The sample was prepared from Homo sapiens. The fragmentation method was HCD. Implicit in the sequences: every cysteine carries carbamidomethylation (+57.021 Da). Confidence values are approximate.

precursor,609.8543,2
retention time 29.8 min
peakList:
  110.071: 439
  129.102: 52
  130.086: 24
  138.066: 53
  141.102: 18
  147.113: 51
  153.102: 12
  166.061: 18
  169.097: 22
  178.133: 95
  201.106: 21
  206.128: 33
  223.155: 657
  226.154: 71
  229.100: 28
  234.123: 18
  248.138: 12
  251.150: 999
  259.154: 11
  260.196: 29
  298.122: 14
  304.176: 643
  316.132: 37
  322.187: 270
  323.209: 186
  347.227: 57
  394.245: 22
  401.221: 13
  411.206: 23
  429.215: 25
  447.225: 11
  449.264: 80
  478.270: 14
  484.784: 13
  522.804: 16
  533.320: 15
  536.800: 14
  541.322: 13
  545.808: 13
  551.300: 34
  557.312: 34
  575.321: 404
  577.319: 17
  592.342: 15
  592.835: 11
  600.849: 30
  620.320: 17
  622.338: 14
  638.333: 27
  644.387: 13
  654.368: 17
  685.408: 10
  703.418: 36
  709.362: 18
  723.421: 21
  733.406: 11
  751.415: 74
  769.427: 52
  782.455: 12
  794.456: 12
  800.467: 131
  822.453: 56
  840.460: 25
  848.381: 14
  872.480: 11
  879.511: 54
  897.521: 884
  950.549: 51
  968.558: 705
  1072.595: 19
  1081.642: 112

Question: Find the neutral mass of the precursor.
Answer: Computed: 1217.694 Da. Method: (m/z − 1.00728) × 2.

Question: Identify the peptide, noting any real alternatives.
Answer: HLAPPKPMSLK
Match confidence: confident, 99%

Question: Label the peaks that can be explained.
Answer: 110.071 is immonium H | 129.102 is y(1)-18 | 130.086 is y(1)-17 | 141.102 is int(AP-28) | 147.113 is y(1) | 169.097 is int(AP) | 201.106 is int(PM-28) | 223.155 is a(2) | 226.154 is int(PK) | 229.100 is int(PM) | 251.150 is b(2) | 260.196 is y(2) | 298.122 is int(PMS-18) | 304.176 is b(3)-18 | 316.132 is int(PMS) | 322.187 is b(3) | 323.209 is int(PPK) | 347.227 is y(3) | 394.245 is int(APPK) | 429.215 is int(PMSL) | 449.264 is y(8)(2+) | 478.270 is y(4) | 484.784 is y(9)(2+) | 536.800 is b(10)(2+) | 541.322 is y(10)(2+) | 551.300 is int(PPKPM) | 557.312 is y(5)-18 | 575.321 is y(5) | 600.849 is precursor-18(2+) | 638.333 is int(PPKPMS) | 644.387 is b(6) | 685.408 is y(6)-18 | 703.418 is y(6) | 782.455 is y(7)-18 | 800.467 is y(7) | 872.480 is b(8) | 879.511 is y(8)-18 | 897.521 is y(8) | 950.549 is y(9)-18 | 968.558 is y(9) | 1072.595 is b(10) | 1081.642 is y(10)

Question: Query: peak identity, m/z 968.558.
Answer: Peak at m/z 968.558, assigned y(9): the last 9 residues (APPKPMSLK), charge 1+.

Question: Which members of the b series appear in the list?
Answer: b2, b3, b6, b8 and b10.